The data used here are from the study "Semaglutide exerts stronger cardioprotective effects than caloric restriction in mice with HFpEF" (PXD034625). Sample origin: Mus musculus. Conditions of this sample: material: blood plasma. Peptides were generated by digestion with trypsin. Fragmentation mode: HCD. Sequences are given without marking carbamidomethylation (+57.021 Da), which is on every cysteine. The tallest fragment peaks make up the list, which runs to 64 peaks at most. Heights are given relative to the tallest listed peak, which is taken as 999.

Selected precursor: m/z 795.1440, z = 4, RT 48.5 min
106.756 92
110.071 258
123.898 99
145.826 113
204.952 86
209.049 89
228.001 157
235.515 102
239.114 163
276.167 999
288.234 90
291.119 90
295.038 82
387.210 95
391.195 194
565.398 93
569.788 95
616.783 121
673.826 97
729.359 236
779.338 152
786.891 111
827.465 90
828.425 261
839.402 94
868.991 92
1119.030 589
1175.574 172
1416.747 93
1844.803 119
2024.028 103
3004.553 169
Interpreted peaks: y2 276.17, y3 391.20, y6 779.34, y18++ 1119.03, y19++ 1175.57, b2 239.11, b6 729.36, b7 828.43, internal LLC 387.21, imm H 110.07
First choice: HTTIFEVLPEKADRDQYELLCLDN[+0.9840]TR, 0.90
Mods: deamidation on N24
Molecular formula: C138H217N37O47S
Precursor mass error: +0.6 ppm
Explained intensity: 58%
Protein match: Serotransferrin (Tf, Q921I1)
Residues: 226-251
Species: Mus musculus